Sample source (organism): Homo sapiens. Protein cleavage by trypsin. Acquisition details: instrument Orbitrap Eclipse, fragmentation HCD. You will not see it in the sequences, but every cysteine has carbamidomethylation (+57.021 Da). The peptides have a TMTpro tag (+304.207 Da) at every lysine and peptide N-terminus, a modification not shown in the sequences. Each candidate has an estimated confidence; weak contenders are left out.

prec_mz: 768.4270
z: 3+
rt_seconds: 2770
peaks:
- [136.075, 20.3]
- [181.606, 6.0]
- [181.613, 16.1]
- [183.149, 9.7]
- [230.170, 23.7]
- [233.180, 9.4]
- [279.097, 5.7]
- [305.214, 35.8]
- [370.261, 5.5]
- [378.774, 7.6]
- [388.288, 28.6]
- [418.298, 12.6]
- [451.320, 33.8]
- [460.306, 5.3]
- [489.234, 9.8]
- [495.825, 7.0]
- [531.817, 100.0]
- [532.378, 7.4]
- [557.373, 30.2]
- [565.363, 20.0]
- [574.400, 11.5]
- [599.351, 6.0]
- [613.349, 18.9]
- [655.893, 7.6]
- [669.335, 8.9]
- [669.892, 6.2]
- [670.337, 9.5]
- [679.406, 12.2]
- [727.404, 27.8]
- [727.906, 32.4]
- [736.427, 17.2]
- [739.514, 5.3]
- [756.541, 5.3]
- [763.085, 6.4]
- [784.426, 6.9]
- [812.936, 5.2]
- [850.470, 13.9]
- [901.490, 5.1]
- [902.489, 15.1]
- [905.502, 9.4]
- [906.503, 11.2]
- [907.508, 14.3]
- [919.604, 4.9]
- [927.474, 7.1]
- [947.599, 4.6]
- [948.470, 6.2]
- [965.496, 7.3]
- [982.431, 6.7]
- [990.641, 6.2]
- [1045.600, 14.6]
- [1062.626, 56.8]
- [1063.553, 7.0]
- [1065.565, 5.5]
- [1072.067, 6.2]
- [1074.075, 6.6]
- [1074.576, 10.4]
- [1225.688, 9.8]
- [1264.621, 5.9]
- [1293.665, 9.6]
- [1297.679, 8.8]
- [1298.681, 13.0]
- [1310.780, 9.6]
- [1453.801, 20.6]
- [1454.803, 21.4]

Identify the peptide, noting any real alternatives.
LRPIYDYLDNGNNK
Reliability: very high, 99%

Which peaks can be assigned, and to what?
136.075 is Y immonium, 279.097 is int. YD, 305.214 is cleaved tag, 418.298 is b1, 451.320 is y1, 489.234 is int. PIYD, 531.817 is b6++, 557.373 is b2-NH3, 565.363 is y2, 574.400 is b2, 613.349 is b7++, 669.892 is b8++, 679.406 is y3, 727.404 is b9++, 727.906 is b9++ isotope, 736.427 is y4, 784.426 is b10++, 812.936 is b11++, 850.470 is y5, 919.604 is a5, 947.599 is b5, 948.470 is y6-NH3, 965.496 is y6, 1045.600 is b6-NH3, 1062.626 is b6, 1225.688 is b7, 1453.801 is b9, 1454.803 is b9 isotope

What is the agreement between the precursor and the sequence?
Calculated m/z 768.4262 implies an error of +1.1 ppm.

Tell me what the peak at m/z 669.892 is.
Ion b8++ is the peak at m/z 669.892: the first 8 residues (LRPIYDYL), charge 2+.

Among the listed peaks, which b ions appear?
b1, b2, b5, b6, b7, b8, b9, b10 and b11.

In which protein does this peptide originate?
N-alpha-acetyltransferase 25, NatB auxiliary subunit (NAA25, Q14CX7), residues 15 to 28.